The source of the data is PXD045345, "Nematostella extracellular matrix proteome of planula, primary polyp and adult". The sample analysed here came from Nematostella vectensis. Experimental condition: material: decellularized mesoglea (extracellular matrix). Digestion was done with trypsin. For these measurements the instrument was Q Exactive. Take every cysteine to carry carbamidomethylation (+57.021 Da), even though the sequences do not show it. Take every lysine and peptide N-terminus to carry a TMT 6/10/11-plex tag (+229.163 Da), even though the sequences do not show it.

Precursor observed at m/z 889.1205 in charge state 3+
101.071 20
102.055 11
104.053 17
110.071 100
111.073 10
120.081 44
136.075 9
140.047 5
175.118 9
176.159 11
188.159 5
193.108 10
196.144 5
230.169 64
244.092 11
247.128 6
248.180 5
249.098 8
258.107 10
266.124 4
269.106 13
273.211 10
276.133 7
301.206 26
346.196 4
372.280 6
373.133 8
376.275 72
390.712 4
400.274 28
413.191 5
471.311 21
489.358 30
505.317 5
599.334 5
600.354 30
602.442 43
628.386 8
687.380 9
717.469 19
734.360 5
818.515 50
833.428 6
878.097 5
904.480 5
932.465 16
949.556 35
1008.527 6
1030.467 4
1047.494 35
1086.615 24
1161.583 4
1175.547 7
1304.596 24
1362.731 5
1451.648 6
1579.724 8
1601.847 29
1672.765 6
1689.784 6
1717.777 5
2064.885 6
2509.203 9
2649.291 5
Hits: {"AVAESNMDQEFQHMTDLLK": 0.99}
Formula: C109[13C]8H187N27[15N]2O37S2; Theoretical neutral mass: 2664.3293 Da; Error: +3.9 ppm; Bonds covered: 16 of 18; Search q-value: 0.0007; Measured neutral mass: 2664.340 Da; Order taken from the database: N6-M7, F11-Q12
Matched peaks: 101.071: imm Q, 102.055: imm E, 104.053: imm M, 110.071: imm H, 111.073: imm H 13C, 120.081: imm F, 230.169: cleaved tag, 244.092: internal-DQ, 258.107: internal-QE, 266.124: internal-QH, 269.106: internal-HM, 273.211: a1+, 276.133: internal-FQ, 301.206: b1+, 372.280: a2+, 373.133: internal-DQE, 376.275: y1+, 400.274: b2+, 413.191: internal-FQH, 471.311: b3+, 489.358: y2+, 600.354: b4+, 602.442: y3+, 687.380: b5+, 717.469: y4+, 818.515: y5+, 932.465: b7+, 949.556: y6+, 1030.467: b8-NH3+, 1047.494: b8+, 1086.615: y7+, 1175.547: b9+, 1304.596: b10+, 1579.724: b12+